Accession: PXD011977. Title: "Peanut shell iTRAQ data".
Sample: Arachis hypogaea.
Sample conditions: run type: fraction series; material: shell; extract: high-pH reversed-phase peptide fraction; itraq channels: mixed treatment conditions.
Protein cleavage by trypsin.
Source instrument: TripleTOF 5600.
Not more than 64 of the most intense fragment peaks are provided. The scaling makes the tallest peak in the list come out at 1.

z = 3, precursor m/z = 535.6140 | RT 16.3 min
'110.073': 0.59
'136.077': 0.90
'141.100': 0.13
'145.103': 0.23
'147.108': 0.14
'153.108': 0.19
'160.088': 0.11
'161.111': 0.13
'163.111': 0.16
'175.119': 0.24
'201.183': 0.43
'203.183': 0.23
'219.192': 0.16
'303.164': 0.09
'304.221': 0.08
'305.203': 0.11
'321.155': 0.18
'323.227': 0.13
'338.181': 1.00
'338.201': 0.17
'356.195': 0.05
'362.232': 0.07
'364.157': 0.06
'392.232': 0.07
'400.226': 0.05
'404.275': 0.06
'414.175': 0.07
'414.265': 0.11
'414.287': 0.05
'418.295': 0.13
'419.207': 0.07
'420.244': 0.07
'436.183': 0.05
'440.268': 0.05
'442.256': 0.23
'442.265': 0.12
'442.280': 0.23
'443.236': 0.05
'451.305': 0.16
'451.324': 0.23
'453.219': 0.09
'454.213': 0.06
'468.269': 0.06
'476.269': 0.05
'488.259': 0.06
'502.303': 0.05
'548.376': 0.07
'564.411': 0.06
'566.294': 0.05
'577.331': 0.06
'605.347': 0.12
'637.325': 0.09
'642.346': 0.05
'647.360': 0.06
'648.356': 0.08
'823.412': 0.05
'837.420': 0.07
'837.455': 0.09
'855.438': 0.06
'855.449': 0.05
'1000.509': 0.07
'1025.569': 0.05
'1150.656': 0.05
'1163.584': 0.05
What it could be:
#1 (+304.21)-HYYSIAIN(+0.98)YR - 99%
Mods: an iTRAQ 8-plex tag on the N-terminus and deamidation on N8
Chemical formula: C68[13C]7H109N18[15N]O20
Theoretical neutral mass: 1603.8301 Da
Precursor error: -6.2 ppm
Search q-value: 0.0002
Observed mass: 1603.820 Da
Stretches of unproven order: I7-N8
Ions assigned:
338.18,y2+
136.08,imm Y
110.07,imm H
175.12,y1+
321.16,y2-NH3+
442.27,b1+
837.46,y7+
637.33,y5+
419.21,b4-H2O++
837.42,b4-H2O+
1000.51,y8+
855.44,b4+
577.33,a2+
1163.58,y9+
436.18,y3-NH3+
566.29,y4+